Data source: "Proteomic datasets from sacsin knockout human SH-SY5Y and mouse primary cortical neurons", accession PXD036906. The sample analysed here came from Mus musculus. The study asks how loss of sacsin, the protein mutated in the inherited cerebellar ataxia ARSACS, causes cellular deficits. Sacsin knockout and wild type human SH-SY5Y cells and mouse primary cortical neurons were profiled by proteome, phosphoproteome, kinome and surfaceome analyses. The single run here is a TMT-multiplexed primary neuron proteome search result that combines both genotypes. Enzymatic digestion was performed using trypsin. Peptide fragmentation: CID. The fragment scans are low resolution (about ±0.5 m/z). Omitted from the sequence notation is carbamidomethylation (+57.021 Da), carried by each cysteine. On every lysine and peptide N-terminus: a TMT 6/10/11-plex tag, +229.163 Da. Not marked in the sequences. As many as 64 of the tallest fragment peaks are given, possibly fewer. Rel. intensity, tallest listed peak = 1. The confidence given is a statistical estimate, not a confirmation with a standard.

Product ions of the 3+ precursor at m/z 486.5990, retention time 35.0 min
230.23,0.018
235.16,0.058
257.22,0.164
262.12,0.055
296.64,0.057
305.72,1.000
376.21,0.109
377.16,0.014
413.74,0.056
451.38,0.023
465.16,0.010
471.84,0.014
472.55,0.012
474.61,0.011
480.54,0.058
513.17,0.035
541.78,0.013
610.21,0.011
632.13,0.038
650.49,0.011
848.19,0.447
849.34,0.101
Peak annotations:
* 376.21 = y1
* 513.17 = y2
* 257.22 = y2^2
* 610.21 = y3
* 305.72 = y3^2
* 413.74 = y5^2
* 632.13 = b4
* 848.19 = b6
* 480.54 = prec-H2O^3
* 377.16 = y1 M+1
* 849.34 = b6 M+1
Best match: MAAETDPHK (very strong)
PTMs: only the fixed ones | Elemental formula: C57[13C]8H106N14[15N]2O19S | Monoisotopic mass: 1456.7750 Da | Error: +0.1 ppm | Share of listed intensity explained: 88% | Protein: E3 ubiquitin-protein ligase UBR4 (Ubr4, A2AN08) | Taxon: Mus musculus | Neutral mass: 1456.775 Da | Order not shown by the fragments: M1-E4, T5-D6